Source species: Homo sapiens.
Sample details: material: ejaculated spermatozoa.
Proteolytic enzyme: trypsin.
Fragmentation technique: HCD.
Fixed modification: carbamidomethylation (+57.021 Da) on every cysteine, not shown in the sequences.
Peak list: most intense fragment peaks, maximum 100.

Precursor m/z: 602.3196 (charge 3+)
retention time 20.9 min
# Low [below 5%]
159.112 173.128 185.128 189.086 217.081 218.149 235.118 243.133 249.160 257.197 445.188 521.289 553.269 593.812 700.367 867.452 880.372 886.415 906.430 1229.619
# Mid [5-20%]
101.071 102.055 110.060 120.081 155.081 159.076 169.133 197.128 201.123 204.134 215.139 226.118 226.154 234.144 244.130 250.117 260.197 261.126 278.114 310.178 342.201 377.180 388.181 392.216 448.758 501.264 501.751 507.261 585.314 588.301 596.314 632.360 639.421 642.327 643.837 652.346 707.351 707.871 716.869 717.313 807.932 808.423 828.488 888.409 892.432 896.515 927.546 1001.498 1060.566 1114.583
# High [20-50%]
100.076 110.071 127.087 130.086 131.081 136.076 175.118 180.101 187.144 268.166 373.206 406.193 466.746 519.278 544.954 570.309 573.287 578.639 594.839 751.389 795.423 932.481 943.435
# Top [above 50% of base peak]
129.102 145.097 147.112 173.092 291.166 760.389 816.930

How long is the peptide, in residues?
Residue count: 16.

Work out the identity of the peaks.
ion	m/z
y1 +K	147.112
y2 +S	234.144
y3 +G	291.166
y4 +N[Deamidated]	406.193
y5 +L	519.278
y6 +I	632.360
y7 +Y	795.423
y8 +H	932.481
y8 2+	466.746
y9 +K	1060.566
y10 2+ +K	594.839
y11 2+ +D	652.346
y12 2+ +E	716.869
y13 2+ +S	760.389
y13 3+	507.261
y14 2+ +L	816.930
y14 3+	544.954
y15 2+ +T	867.452
y15 3+	578.639
b2 +AT	173.092
b4 +LS	373.206
b11 2+	643.837
y1-H2O	129.102
y1-NH3	130.086
y4-H2O	388.181
y5-H2O	501.264
y12-H2O 2+	707.871
y13-H2O 2+	751.389
y14-H2O 2+	807.932
y14-NH3 2+	808.423
b2-H2O	155.081
b3-H2O	268.166
a2	145.097
precursor-H2O 3+	596.314
LS-CO internal	173.128
TL-CO internal	187.144
SE-CO internal	189.086
TL-H2O internal	197.128
LS internal	201.123
TL internal	215.139
SE internal	217.081
DK internal	244.130
KK internal	257.197
ILN[Deamidated] internal	342.201
LSED internal	445.188
imm E	102.055
imm H	110.071
imm Y	136.076

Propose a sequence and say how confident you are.
ATLSEDKKHYILN[Deamidated]GSK 99%